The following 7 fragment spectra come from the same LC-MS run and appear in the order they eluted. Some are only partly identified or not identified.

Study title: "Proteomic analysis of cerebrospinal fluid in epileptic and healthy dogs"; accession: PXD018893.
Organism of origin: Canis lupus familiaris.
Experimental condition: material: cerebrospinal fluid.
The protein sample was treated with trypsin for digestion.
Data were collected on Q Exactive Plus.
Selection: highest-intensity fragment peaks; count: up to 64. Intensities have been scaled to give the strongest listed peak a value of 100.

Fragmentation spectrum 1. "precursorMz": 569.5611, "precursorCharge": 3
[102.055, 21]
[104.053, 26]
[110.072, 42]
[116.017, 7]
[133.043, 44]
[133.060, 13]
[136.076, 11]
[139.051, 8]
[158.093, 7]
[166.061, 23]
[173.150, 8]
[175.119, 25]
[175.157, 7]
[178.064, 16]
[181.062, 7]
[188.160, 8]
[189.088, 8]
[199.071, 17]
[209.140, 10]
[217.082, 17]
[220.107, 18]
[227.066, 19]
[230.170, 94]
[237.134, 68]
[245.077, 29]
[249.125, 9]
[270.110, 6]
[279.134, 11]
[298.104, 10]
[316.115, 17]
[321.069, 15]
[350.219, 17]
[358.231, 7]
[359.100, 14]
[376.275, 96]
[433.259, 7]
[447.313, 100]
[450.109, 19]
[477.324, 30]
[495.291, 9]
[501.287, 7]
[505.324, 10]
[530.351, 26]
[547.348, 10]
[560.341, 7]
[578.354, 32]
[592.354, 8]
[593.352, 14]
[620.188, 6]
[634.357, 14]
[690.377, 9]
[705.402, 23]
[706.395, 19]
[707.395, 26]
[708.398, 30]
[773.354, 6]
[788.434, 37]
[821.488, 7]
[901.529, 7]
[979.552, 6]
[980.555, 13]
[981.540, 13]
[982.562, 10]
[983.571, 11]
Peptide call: C[+57.0215]C[+57.0215]ESTSEDC[+57.0215]MAK[+229.1629]
Posterior probability: 0.75
Also possible: something else, probability 0.25
Observed mass: 1705.661 Da
Assignments:
102.055  imm(E)
104.053  imm(M)
133.043  a1
230.170  tag ion
321.069  b2
376.275  y1
447.313  y2
450.109  b3
560.341  y3-H2O
578.354  y3

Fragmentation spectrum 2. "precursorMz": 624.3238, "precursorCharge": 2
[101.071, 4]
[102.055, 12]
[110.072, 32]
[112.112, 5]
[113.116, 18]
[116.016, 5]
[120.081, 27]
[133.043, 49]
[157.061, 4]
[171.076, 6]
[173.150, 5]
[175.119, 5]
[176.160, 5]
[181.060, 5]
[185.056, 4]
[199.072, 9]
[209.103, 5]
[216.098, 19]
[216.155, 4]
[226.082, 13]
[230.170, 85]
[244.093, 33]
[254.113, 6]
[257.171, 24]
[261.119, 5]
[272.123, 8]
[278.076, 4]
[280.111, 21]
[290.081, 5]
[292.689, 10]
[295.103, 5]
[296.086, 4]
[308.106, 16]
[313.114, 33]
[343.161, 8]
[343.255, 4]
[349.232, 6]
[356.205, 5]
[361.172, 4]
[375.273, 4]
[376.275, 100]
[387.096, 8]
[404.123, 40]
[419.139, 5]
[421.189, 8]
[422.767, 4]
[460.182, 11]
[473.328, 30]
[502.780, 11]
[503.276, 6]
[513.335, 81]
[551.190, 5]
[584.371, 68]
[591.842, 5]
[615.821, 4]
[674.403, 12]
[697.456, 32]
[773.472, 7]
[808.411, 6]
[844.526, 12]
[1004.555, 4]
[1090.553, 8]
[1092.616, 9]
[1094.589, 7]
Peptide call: NEC[+57.0215]FLAHK[+229.1629]
Posterior probability: 0.99
Also possible: none in contention
Calculated monoisotopic mass: 1246.6331 Da | Share of listed intensity explained: 69% | Observed mass: 1246.633 Da
Assignments:
102.055  imm(E)
110.072  imm(H)
120.081  imm(F)
133.043  imm(C(cam))
209.103  internal AH
216.098  a2
226.082  b2-H2O
230.170  tag ion
244.093  b2
280.111  internal C[+57.0215]F-CO
290.081  internal EC[+57.0215]
308.106  internal C[+57.0215]F
349.232  y4^2+
376.275  y1
387.096  b3-NH3
404.123  b3
421.189  internal C[+57.0215]FL
422.767  y5^2+
502.780  y6^2+
513.335  y2
551.190  b4
584.371  y3
697.456  y4
844.526  y5
1004.555  y6

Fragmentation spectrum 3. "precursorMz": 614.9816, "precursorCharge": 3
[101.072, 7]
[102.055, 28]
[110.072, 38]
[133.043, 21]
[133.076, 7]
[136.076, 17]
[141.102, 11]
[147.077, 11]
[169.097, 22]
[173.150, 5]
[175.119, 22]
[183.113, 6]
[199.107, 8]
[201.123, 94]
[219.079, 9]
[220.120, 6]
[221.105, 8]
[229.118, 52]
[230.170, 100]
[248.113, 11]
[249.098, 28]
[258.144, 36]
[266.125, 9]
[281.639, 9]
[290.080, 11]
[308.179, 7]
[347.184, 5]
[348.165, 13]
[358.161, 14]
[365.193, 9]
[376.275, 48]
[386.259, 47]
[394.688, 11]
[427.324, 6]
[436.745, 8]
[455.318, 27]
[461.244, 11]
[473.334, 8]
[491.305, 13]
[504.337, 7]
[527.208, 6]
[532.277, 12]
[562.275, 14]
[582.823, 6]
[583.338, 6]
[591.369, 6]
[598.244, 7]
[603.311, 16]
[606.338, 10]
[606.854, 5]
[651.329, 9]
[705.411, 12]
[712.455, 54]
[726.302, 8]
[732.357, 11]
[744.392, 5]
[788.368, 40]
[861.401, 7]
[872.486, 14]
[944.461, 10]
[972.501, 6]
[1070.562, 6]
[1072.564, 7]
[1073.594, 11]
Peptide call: HGTC[+57.0215]AAQLDALNSQK[+229.1629]
Posterior probability: 0.85
Also possible: something else, probability 0.15
Calculated monoisotopic mass: 1841.9257 Da | Share of listed intensity explained: 24% | Observed mass: 1841.923 Da
Assignments:
101.072  imm(Q)
110.072  imm(H)
133.043  imm(C(cam))
230.170  tag ion
376.275  y1
504.337  y2
527.208  b5
591.369  y3
598.244  b6
705.411  y4
726.302  b7

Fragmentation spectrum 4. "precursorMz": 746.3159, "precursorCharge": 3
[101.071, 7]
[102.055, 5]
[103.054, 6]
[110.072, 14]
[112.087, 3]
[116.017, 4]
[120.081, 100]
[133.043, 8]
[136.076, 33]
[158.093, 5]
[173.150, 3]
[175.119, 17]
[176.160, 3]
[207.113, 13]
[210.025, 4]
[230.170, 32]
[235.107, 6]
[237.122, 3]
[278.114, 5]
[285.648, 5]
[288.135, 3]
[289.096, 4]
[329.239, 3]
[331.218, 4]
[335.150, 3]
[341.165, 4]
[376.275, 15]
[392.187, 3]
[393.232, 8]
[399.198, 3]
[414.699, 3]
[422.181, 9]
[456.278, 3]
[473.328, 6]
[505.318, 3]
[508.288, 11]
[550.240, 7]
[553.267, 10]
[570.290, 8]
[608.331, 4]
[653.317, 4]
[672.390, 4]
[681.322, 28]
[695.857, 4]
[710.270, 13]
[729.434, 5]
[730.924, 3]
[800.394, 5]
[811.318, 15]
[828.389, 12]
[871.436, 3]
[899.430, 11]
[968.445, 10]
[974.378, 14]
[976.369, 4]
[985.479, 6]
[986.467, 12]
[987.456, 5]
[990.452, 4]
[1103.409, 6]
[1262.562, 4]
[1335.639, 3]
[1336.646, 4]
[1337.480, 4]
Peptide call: [+229.1629]-YC[+57.0215]QFASFEYTC[+57.0215]QSC[+57.0215]R via the M+1 peak
Posterior probability: 0.90
Also possible: none in contention
Calculated monoisotopic mass: 2234.9386 Da | Share of listed intensity explained: 69% | Observed mass: 2235.926 Da (M+1 peak)
Assignments:
101.071  imm(Q)
102.055  imm(E)
112.087  imm(R-NH3)
120.081  imm(F)
133.043  imm(C(cam))
136.076  imm(Y)
158.093  y1-NH3
175.119  y1
207.113  internal SF-CO
230.170  tag ion
235.107  internal SF
289.096  internal C[+57.0215]Q
335.150  y2
393.232  b1
422.181  y3
550.240  y4
553.267  b2
681.322  b3
710.270  y5
800.394  a4
811.318  y6
828.389  b4
871.436  a5
899.430  b5
968.445  b6-H2O
974.378  y7
986.467  b6
1262.562  b8

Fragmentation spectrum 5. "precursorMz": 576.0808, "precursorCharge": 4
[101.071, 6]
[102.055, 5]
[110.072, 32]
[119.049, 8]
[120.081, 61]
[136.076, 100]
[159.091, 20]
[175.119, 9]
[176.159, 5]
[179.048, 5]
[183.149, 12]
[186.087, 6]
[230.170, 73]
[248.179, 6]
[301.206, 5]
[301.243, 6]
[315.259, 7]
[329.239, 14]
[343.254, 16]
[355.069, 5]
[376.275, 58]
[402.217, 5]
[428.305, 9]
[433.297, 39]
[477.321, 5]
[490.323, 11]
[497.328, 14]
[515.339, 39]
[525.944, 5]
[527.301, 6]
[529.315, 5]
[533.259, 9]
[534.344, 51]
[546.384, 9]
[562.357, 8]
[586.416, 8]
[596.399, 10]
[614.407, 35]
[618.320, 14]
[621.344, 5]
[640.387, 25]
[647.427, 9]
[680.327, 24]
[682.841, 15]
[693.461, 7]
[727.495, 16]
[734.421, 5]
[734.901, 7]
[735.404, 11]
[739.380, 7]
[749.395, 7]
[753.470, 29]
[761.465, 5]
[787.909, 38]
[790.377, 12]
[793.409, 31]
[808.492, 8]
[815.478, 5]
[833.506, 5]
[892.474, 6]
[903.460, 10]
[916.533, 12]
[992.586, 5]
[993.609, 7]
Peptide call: [+229.1629]-VVSVLPIEHQDWLTGK[+229.1629] with a sodium ion in place of a proton (+21.982 Da) (unlocalised)
Posterior probability: 0.90
Also possible: none in contention
Observed mass: 2300.294 Da
Assignments:
101.071  imm(Q)
102.055  imm(E)
110.072  imm(H)
159.091  imm(W)
230.170  tag ion
301.243  a1
329.239  b1
376.275  y1
428.305  b2
433.297  y2
497.328  b3-H2O
515.339  b3
534.344  y3
586.416  a4
596.399  b4-H2O
614.407  b4
618.320  y8^2+
647.427  y4
682.841  y9^2+
727.495  b5
734.901  b11^2+
735.404  b11^2+ 13C
739.380  y10^2+
787.909  y11^2+
833.506  y5

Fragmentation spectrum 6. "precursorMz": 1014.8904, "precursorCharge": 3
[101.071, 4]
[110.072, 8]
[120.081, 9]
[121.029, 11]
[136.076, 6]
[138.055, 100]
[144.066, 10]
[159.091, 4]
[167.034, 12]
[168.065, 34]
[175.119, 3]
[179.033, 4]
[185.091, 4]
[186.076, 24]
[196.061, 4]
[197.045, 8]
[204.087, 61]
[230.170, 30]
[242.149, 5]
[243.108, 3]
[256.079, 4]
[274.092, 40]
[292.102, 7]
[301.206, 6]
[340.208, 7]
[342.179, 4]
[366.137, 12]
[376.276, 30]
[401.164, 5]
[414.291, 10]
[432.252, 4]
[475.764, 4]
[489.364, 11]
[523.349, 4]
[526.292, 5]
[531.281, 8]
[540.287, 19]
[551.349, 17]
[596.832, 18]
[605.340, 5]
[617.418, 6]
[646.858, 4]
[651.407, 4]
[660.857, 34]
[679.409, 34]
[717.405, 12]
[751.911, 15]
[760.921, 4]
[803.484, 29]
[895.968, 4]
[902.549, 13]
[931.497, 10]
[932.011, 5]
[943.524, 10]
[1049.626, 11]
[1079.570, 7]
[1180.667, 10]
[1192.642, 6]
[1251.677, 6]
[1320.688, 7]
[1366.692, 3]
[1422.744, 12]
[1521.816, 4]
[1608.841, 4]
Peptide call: [+229.1629]-ALHQPSSELQLSVGNAMFVGEQLK[+229.1629] via the M+1 peak
Posterior probability: 0.99
Also possible: none in contention
Calculated monoisotopic mass: 3040.6421 Da | Share of listed intensity explained: 53% | Observed mass: 3041.649 Da (M+1 peak)
Assignments:
101.071  imm(Q)
110.072  imm(H)
120.081  imm(F)
185.091  internal PS
230.170  tag ion
242.149  internal LQ
243.108  internal GNA
301.206  b1
340.208  b4^2+
342.179  internal VGNA
376.276  y1
401.164  internal PSSE
414.291  b2
432.252  b6^2+
475.764  b7^2+
489.364  y2
523.349  a3
531.281  b8-H2O^2+
540.287  b8^2+
551.349  b3
596.832  b9^2+
617.418  y3
660.857  b10^2+
679.409  b4
717.405  b11^2+
751.911  b12-H2O^2+
760.921  b12^2+
803.484  y5
895.968  b15^2+
902.549  y6
931.497  b16^2+
1049.626  y7
1079.570  b8
1180.667  y8
1192.642  b9
1251.677  y9
1320.688  b10
1422.744  y11
1521.816  y12
1608.841  y13

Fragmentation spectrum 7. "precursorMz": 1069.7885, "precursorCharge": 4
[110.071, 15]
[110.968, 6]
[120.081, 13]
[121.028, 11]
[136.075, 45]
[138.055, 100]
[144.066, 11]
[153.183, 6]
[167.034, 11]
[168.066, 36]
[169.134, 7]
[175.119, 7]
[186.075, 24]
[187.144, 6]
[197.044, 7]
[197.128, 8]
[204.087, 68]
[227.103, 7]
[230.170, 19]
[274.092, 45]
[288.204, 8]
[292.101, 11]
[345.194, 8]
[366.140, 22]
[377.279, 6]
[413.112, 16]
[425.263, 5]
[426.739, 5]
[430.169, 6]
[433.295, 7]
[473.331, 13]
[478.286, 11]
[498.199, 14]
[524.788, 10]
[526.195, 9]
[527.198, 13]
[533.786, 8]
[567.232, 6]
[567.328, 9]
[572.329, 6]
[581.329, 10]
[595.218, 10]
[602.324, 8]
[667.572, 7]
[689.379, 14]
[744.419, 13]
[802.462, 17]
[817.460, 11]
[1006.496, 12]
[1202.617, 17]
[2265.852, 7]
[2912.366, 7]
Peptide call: [+229.1629]-TFPNLYTLATGLYPESHGIVGNSMYDPVFDATFHLR via the M+3 peak
Posterior probability: 0.85
Also possible: [+229.1629]-TFPNLYTLATGLYPESHGIVGN[+0.9840]SMYDPVFDATFHLR via the M+2 peak, probability 0.05
Either deamidation, or the instrument picked a heavier isotope.
Calculated monoisotopic mass: 4272.1193 Da | Share of listed intensity explained: 26% | Observed mass: 4275.125 Da (M+3 peak)
Assignments under the best match:
110.071  imm(H)
120.081  imm(F)
136.075  imm(Y)
175.119  y1
230.170  tag ion
288.204  y2
425.263  y3
478.286  b2
572.329  y4
689.379  b4
744.419  y6
802.462  b5
1006.496  y8
1202.617  y10